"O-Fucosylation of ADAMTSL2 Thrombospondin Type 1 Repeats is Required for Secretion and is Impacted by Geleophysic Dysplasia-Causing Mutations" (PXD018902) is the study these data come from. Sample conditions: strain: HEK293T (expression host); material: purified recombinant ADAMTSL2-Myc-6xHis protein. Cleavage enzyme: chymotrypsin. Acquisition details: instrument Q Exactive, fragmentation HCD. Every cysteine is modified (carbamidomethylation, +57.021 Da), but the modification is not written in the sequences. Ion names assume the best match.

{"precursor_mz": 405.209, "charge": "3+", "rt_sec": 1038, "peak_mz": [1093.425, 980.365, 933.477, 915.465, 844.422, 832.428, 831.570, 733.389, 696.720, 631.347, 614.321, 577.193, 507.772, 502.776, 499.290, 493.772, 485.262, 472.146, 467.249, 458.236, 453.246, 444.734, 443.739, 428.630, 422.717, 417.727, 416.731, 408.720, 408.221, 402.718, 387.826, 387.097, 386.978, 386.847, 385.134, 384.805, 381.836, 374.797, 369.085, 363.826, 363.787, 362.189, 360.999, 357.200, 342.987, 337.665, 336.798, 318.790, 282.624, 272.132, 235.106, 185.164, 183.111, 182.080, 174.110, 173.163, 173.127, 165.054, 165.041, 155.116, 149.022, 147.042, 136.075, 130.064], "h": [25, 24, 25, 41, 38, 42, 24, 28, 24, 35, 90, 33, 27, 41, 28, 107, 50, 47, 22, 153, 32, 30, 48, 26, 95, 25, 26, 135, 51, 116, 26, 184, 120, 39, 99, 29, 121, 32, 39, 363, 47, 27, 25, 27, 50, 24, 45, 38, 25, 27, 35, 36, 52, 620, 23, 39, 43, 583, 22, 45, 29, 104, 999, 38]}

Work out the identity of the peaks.
182.080 y(1), 272.132 b(2), 499.290 b(4), 614.321 b(5), 832.428 b(7), 933.477 b(8), 467.249 b(8)^2, 915.465 b(8)-H2O, 458.236 b(8)-H2O^2, 507.772 b(9)-H2O^2, 136.075 immonium Y

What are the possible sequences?
DRVKDFATVY (0.99)